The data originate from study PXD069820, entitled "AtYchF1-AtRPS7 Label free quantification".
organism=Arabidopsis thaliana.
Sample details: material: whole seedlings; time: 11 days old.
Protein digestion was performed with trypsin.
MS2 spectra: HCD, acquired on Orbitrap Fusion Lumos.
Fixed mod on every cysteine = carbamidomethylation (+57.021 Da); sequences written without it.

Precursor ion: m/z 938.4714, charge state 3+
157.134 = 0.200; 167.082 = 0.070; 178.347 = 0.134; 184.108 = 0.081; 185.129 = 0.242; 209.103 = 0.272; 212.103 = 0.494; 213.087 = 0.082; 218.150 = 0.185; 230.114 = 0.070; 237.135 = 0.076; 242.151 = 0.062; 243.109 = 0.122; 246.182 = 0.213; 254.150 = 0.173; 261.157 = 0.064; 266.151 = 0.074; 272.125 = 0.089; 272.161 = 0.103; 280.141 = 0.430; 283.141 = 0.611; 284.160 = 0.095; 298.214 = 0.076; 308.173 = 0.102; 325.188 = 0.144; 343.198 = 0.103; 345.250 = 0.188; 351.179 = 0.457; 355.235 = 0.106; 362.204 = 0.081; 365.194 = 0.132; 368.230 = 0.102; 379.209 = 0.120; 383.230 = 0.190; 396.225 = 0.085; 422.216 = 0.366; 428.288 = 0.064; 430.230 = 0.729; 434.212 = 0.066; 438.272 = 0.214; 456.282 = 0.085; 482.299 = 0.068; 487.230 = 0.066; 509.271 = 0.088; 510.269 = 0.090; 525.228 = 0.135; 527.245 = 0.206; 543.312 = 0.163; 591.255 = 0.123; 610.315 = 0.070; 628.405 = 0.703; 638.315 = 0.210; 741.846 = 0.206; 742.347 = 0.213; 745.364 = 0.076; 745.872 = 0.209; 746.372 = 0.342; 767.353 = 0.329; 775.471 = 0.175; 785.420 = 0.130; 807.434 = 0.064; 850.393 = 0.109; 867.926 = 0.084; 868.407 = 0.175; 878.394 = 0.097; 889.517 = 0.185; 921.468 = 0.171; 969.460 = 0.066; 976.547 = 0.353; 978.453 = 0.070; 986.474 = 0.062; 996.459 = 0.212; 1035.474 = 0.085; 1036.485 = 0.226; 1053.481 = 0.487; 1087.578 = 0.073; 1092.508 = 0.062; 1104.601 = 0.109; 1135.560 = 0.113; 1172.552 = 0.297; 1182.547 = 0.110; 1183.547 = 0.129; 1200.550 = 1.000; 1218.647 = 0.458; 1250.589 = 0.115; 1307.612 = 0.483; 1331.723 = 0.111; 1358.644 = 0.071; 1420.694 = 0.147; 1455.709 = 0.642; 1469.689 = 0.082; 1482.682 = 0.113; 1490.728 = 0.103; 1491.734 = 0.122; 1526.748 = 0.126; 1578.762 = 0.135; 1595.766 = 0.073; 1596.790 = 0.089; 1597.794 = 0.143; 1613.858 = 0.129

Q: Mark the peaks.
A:
- y2 +VK, 246.182
- y3 +V, 345.250
- y6 +PSV, 628.405
- y7 +F, 775.471
- y8 +N, 889.517
- y9 +S, 976.547
- y10 +Q, 1104.601
- y11 +N, 1218.647
- y12 +I, 1331.723
- y15 +PNA, 1613.858
- y15++, 807.434
- b2 +HA, 209.103
- b4 +GV, 365.194
- b5 +C, 525.228
- b6 +L, 638.315
- b7 +E, 767.353
- b8 +T, 868.407
- b9 +Q, 996.459
- b10 +G, 1053.481
- b10++, 527.245
- b11 +F, 1200.550
- b14 +PNA, 1482.682
- b14++, 741.846
- b15 +I, 1595.766
- y10-NH3, 1087.578
- b8-H2O, 850.393
- b9-H2O, 978.453
- b10-H2O, 1035.474
- b11-H2O, 1182.547
- a6, 610.315
- a11, 1172.552
- internal PSV-H2O, 266.151
- internal PNA, 283.141
- internal PSV, 284.160
- internal VVV, 298.214
- internal PSVV, 383.230
- internal PNAI, 396.225
- internal PSVVV, 482.299
- internal PNAIN, 510.269
- b14++ isotope, 742.347
- b11-H2O isotope, 1183.547

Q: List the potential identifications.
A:
1. HAGVCLETQGFPNAINQSNFPSVVVK | very high

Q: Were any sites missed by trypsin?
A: None.

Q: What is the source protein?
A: (thale cress) hypothetical protein (AT9943_LOCUS11343, A0A7G2EMF1), residues 301 to 326 (other genes whose proteins hold it: 2).

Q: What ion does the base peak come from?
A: Peak m/z 1200.550 -> b11: the first 11 residues (HAGVCLETQGF), charge 1+.